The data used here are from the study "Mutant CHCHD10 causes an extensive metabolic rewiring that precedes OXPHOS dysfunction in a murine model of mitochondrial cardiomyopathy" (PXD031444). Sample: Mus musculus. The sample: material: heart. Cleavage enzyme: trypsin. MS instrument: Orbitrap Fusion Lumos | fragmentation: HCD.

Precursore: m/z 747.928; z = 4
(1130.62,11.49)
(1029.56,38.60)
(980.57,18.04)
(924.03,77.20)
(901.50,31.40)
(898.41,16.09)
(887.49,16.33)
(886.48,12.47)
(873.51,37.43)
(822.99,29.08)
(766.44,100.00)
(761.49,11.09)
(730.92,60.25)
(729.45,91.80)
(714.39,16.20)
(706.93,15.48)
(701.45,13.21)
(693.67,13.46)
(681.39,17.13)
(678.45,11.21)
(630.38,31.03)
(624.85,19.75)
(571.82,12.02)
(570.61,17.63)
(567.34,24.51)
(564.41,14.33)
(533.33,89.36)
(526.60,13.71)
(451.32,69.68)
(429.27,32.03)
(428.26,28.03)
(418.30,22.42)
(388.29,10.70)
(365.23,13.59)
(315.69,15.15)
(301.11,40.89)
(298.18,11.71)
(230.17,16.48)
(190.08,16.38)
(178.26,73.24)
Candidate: [TMTpro]-IDPVN[Deamidated]GQITTIAVLDRESPNVK[TMTpro] [probable, 95%]
Mods: a TMTpro tag on the N-terminus, deamidation on N5 and a TMTpro tag on K22
Chemical formula: C119[13C]14H224N30[15N]4O42
Calculated mass: 2987.6788 Da
Share of listed intensity explained: 69%
From protein: Cadherin-2 (Cdh2, P15116)
Protein positions: 546-567
Species: Mus musculus
Measured neutral mass: 2987.683 Da
Stretches of unproven order: N5-G6, R16-S18, P19-V21
What each peak is: y(1) (451.32), y(4) (761.49), y(7)++ (567.34), y(8)++ (624.85), y(9)++ (681.39), y(10)++ (730.92), y(11)++ (766.44), y(12)++ (822.99), y(13)++ (873.51), y(14)++ (924.03), y(15)++ (980.57), y(18)++ (1130.62), b(1) (418.30), b(2) (533.33), b(3) (630.38), b(4) (729.45), b(6) (901.50), b(7) (1029.56), a(4) (701.45), N[Deamidated]GQ internal (301.11)